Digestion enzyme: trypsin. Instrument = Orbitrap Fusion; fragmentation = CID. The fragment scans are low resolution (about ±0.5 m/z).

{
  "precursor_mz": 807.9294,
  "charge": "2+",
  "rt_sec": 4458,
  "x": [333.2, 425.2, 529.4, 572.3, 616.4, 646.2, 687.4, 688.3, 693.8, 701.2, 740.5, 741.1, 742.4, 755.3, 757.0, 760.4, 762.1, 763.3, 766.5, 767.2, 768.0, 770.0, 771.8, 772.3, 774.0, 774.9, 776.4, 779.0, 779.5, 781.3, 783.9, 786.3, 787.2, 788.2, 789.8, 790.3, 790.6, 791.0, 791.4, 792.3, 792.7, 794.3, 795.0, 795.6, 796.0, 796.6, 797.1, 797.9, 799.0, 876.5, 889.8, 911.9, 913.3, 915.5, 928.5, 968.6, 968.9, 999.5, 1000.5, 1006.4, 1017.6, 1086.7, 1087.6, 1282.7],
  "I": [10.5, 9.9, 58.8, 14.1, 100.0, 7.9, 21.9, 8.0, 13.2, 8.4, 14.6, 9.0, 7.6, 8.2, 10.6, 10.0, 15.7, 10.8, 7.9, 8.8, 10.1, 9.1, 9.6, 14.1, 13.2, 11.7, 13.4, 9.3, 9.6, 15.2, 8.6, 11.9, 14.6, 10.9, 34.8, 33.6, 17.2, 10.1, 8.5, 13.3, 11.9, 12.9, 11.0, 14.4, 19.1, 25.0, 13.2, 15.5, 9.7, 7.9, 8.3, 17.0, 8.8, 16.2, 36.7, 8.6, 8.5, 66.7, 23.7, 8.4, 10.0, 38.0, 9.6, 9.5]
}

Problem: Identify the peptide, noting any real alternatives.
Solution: [Gln->pyro-Glu]-QSLLFQDLASPVSAR - 0.99

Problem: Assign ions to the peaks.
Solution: 333.2 is y3, 529.4 is y5, 616.4 is y6, 687.4 is y7, 915.5 is y9, 425.2 is b4, 572.3 is b5, 928.5 is b8, 999.5 is b9, 1086.7 is b10, 1282.7 is b12, 688.3 is y7 M+1, 1000.5 is b9 M+1, 1087.6 is b10 M+1

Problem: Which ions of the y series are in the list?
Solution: y3, y5, y6, y7 and y9.